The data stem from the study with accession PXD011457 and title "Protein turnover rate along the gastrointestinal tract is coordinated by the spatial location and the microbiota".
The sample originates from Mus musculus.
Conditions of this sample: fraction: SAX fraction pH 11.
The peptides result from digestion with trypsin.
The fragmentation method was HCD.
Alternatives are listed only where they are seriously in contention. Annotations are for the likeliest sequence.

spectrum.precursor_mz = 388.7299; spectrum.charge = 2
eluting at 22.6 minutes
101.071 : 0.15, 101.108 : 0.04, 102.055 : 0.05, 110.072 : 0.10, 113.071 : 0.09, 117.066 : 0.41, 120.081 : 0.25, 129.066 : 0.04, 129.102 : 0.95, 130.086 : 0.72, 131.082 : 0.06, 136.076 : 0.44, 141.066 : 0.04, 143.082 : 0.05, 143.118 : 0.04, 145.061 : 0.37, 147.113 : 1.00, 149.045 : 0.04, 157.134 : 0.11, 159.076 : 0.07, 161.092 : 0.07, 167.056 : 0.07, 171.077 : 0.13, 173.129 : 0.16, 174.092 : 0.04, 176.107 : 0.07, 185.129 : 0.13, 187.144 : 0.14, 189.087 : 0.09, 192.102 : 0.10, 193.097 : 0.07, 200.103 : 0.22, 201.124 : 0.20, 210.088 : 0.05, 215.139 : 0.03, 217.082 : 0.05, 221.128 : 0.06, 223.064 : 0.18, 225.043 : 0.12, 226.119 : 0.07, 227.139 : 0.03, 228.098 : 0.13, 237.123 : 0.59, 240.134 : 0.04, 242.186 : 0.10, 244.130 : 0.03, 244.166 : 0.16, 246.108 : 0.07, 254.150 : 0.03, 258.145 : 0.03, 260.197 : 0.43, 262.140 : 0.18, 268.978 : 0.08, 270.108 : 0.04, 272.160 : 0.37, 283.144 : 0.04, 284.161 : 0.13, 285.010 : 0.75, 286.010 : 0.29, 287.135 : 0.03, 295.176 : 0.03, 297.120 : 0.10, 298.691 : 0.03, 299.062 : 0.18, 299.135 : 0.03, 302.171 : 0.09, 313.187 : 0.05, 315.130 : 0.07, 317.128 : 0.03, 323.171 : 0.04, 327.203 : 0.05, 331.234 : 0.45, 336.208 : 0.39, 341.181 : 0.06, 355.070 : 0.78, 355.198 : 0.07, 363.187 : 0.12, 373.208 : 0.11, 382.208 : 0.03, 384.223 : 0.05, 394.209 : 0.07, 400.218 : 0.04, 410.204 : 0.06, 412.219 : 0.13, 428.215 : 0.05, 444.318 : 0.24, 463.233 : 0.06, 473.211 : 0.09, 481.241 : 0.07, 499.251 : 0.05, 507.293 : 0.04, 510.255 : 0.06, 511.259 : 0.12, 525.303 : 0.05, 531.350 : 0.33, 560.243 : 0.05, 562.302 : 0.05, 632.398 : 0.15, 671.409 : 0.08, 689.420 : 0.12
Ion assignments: 147.113 -> y1 +K, 260.197 -> y2 +L, 331.234 -> y3 +A, 444.318 -> y4 +I, 531.350 -> y5 +S, 632.398 -> y6 +T, 689.420 -> y7 +G, 145.061 -> b2 +SG, 246.108 -> b3 +T, 129.102 -> y1-H2O, 130.086 -> y1-NH3, 242.186 -> y2-H2O, 671.409 -> y7-H2O, 336.208 -> y7-H2O 2+, 228.098 -> b3-H2O, 315.130 -> b4-H2O, 428.215 -> b5-H2O, 499.251 -> b6-H2O, 117.066 -> a2, 254.150 -> int(SIA-H2O), 272.160 -> int(SIA), 284.161 -> int(TSI-H2O), 302.171 -> int(TSI), 373.208 -> int(TSIA), 101.108 -> Imm-K
Candidate peptides:
* SGTSIALK (very strong)
Mods: none
Formula: C33H61N9O12
Matched intensity: 45%
Bond coverage: 7 of 7
From protein: Protein diaphanous homolog 1 (Diaph1, O08808)
Organism: Mus musculus